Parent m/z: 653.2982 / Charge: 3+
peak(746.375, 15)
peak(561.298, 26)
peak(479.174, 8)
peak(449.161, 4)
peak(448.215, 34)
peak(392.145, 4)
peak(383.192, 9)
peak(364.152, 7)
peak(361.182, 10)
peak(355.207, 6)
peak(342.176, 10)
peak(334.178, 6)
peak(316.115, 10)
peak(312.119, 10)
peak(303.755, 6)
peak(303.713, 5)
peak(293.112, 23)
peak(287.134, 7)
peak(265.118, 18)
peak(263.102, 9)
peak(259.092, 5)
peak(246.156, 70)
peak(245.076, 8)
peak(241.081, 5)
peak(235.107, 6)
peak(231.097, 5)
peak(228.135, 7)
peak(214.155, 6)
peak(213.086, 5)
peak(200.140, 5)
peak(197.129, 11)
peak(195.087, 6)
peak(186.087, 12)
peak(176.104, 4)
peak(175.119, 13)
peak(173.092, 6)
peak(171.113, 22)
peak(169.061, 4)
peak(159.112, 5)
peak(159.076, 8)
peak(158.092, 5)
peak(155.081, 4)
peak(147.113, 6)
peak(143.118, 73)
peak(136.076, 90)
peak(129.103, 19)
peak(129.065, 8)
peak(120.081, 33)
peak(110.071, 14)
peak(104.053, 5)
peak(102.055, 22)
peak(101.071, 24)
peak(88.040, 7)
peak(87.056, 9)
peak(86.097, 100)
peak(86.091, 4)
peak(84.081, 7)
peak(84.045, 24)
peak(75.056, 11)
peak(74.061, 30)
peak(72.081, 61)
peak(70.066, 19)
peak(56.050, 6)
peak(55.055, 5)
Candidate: GIYEADFDEATGQLSDAR
Assignment confidence: probable
Mass error: +1.4 ppm
Intensity explained: 71%
Bonds covered: 8 of 17
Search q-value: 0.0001
Observed mass: 1956.873 Da
Ion assignments:
| m/z | ion |
|---|---|
| 74.061 | immonium T |
| 84.045 | immonium E-H2O |
| 86.097 | immonium L/I |
| 88.040 | immonium D |
| 101.071 | immonium Q |
| 102.055 | immonium E |
| 120.081 | immonium F |
| 136.076 | immonium Y |
| 143.118 | a(2) |
| 155.081 | AT-H2O internal |
| 158.092 | y(1)-NH3 |
| 159.076 | TG internal |
| 171.113 | b(2) |
| 173.092 | AT internal |
| 175.119 | y(1) |
| 186.087 | GQ internal |
| 235.107 | DF-CO internal |
| 245.076 | DE internal |
| 246.156 | y(2) |
| 263.102 | DF internal |
| 265.118 | YE-CO internal |
| 287.134 | TGQ internal |
| 293.112 | YE internal |
| 316.115 | EAD internal |
| 334.178 | b(3) |
| 361.182 | y(3) |
| 364.152 | YEA internal |
| 392.145 | FDE internal |
| 448.215 | y(4) |
| 479.174 | YEAD internal |
| 561.298 | y(5) |
| 746.375 | y(7) |

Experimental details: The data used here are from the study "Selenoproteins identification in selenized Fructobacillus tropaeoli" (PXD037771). Derived from Fructobacillus tropaeoli. Proteins were proteolysed with trypsin. The peptide ions were fragmented by HCD; the mass spectrometer was Q Exactive HF.